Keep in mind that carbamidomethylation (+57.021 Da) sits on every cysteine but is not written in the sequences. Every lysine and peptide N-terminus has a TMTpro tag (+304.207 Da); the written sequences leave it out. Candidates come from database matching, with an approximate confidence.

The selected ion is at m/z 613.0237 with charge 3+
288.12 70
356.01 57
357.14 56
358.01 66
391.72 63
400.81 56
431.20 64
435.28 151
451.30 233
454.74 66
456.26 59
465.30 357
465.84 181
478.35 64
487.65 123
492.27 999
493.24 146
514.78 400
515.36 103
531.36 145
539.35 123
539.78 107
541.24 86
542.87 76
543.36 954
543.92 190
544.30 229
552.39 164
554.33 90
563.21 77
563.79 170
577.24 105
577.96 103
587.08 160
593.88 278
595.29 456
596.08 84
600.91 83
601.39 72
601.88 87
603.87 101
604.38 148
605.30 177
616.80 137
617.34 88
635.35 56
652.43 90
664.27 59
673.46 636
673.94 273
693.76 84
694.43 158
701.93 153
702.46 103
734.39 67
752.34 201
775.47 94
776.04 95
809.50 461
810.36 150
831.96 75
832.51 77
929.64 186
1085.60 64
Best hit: LLPTAEVGFLGM[Oxidation]IR (high)
Molecular formula: C78[13C]7H142N18[15N]2O22S | Calculated mass: 1836.0504 Da | Share of listed intensity explained: 51% | Protein match: Uracil phosphoribosyltransferase (upp, A0ABY3WU00) | Protein positions: 90-103 | Taxon: Streptomyces formicae | Residues whose order the peaks leave open: L1-L2, P3-A5
Fragment ions: y4+ 492.27, b8++ 543.36, b10++ 673.46, y7+ 809.50, b7++ 514.78, b6++ 465.30, y6+ 752.34, b6+ 929.64, y5+ or y11++ 605.30, y3+ 435.28, y7+ M+1 810.36, y4+ M+1 493.24, b2+ 531.36, b9++ 616.80, b12++ 775.47, b13++ 831.96, y2+ 288.12, y6-H2O+ 734.39, y8++ 454.74, b8+ 1085.60, b5++ 400.81

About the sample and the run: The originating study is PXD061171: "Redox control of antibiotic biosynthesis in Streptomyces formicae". Sample species: Streptomyces formicae. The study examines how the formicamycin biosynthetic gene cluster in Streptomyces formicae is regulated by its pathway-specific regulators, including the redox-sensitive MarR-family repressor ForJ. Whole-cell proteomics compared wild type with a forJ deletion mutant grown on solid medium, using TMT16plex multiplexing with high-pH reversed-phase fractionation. Sample details: material: whole-cell biomass; medium: SFM agar; time: 5 days growth. Digested with trypsin. Instrument: Orbitrap Eclipse, CID. The fragment scans are low resolution (about ±0.5 m/z).